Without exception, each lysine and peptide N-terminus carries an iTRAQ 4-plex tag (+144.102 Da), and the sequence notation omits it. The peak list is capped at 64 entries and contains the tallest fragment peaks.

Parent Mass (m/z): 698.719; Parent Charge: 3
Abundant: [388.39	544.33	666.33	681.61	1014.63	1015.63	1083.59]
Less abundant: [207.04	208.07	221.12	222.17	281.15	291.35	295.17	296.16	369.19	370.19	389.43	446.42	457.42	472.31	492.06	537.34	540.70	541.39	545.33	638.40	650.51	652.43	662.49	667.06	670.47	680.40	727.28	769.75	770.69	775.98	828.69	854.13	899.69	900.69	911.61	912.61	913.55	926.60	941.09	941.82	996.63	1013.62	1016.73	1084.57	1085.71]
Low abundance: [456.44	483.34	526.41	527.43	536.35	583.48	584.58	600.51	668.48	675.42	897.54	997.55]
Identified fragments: {"y1": 291.35, "y2": 388.39, "y5^2": 457.42, "y13^2": 897.54, "b6": 770.69, "b7": 899.69, "b8": 1014.63, "y6-H3PO4^2": 492.06, "y9-H3PO4^2": 670.47, "b8-H2O": 996.63, "b9-H3PO4": 1083.59, "y3 or b4": 544.33, "parent-H3PO4^3": 666.33, "y2 M+1": 389.43, "b7 M+1": 900.69, "b8-H2O M+1": 997.55, "b8 M+1": 1015.63, "b9-H3PO4 M+1": 1084.57}
Candidates, best first:
* RAGDLLEDS[Phospho]PKRPK (0.99)
Molecular formula: C79[13C]9H153N25[15N]3O28P
Theoretical neutral mass: 2093.1360 Da
Intensity explained: 54%
Backbone bonds with an ion: 7 of 13
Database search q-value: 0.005
Protein match: Hepatoma-derived growth factor (HDGF, P51858)
Position in protein: 157-170
Protein's organism: Homo sapiens
Order not shown by the fragments: A2-L6, P10-R12

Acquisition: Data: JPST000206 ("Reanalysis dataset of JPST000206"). Organism: Homo sapiens. Quantitative phosphoproteomics comparing a metastatic clone of the colorectal cancer cell line HCT116 with its non-metastatic parent clone. IMAC phosphopeptide enrichment, iTRAQ labelling (metastatic 116/117, parent 114/115), SCX fractionation, reversed-phase LC-MS/MS on LTQ Orbitrap Velos with HCD or CID fragmentation. Conditions of this sample: strain: HCT116; material: cells; extract: IMAC phosphopeptide enrichment; itraq mix: metastatic clone (116, 117) and non-metastatic parent clone (114, 115). Protein digestion was performed with trypsin. MS/MS acquired on LTQ Orbitrap Velos. Fragment tolerance: 0.5 m/z.